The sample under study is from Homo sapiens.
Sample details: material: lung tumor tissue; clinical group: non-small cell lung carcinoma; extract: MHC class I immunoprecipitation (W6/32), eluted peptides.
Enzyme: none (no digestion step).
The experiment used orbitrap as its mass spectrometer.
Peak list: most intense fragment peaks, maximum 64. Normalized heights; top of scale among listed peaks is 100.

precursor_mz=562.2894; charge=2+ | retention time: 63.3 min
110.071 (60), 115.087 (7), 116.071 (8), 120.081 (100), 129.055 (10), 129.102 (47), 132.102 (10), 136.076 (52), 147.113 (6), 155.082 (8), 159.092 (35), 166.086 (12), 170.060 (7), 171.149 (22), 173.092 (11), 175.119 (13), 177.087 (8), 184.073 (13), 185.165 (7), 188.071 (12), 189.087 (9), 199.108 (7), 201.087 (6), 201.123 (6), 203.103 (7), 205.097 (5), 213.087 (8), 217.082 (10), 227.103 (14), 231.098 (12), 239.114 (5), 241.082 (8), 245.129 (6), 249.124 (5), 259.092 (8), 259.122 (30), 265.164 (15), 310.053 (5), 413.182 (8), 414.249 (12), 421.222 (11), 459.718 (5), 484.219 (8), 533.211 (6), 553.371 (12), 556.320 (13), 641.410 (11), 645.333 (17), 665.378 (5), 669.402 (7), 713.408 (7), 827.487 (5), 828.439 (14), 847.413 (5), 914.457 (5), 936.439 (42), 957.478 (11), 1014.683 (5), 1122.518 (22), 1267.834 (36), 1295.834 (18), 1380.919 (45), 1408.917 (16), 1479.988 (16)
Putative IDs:
* AEARKIWCF | 95%
Chemical formula: C52H78N14O12S | Precursor mass error: -0.2 ppm | Matched intensity: 20% | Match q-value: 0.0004 | Source protein: Elongation factor 2 (EEF2, P13639) | Taxon: Homo sapiens | Precursor neutral mass: 1122.564 Da | Residues whose order the peaks leave open: A1-E2, A3-K5, W7-C8
Annotation: F immonium 120.081; W immonium 159.092; y1 166.086; a2 173.092; b2 201.087; b5 556.320; a6 641.410; b6 669.402